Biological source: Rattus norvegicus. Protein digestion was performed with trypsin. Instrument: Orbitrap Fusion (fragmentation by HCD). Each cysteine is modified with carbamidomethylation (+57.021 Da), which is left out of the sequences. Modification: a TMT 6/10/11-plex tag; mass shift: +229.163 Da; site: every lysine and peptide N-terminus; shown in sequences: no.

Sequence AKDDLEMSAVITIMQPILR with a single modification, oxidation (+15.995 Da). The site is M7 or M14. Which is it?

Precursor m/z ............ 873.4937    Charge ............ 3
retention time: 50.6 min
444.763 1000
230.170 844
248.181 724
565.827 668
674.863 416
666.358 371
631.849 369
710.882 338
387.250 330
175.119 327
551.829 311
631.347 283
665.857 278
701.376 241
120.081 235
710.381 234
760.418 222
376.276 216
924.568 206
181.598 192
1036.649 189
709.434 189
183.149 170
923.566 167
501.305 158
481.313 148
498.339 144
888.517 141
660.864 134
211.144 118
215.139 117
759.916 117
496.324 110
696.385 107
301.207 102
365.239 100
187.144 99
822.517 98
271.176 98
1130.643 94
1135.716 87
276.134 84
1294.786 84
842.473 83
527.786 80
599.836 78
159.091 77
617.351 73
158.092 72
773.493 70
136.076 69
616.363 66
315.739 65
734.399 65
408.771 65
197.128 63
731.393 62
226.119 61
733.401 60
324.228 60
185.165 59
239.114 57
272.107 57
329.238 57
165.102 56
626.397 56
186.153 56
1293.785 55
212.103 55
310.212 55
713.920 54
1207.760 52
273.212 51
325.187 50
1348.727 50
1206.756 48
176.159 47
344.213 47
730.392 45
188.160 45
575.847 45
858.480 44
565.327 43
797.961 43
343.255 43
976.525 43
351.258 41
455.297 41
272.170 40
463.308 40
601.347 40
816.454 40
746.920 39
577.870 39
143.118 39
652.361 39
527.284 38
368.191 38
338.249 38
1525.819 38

The modification is located at M14, i.e. AKDDLEMSAVITIM(ox)QPILR. Checked against b7(2+) at 631.347, b8(2+) at 674.863 and b9(2+) at 710.381: M14 fits, no fit for M7.

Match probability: 0.99
Annotation:
- y1-NH3, 158.092
- y1, 175.119
- PI-CO internal, 183.149
- IT-CO internal, 187.144
- IT-H2O internal, 197.128
- PI internal, 211.144
- IT internal, 215.139
- QP internal, 226.119
- tag ion, 230.170
- y2-NH3, 271.176
- a1, 273.212
- b1, 301.207
- PIL internal, 324.228
- b3(2+), 387.250
- b4(2+), 444.763
- y4-NH3, 481.313
- y4, 498.339
- b5(2+), 501.305
- b6(2+), 565.827
- y5, 626.397
- b7(2+), 631.347
- b7(2+) M+1, 631.849
- b8-H2O(2+), 665.857
- b8-H2O(2+) M+1, 666.358
- b8(2+), 674.863
- b9-H2O(2+), 701.376
- y6-CH4SO, 709.434
- b9(2+), 710.381
- b9(2+) M+1, 710.882
- b10(2+), 759.916
- b3, 773.493
- b11(2+), 816.454
- y7-CH4SO, 822.517
- b4, 888.517
- y8-CH4SO, 923.566
- y9-CH4SO, 1036.649
- b6, 1130.643
- y10-CH4SO, 1135.716
- y11-CH4SO, 1206.756
- y11-CH4SO M+1, 1207.760
- y12-CH4SO, 1293.785
- y12-CH4SO M+1, 1294.786
- b8, 1348.727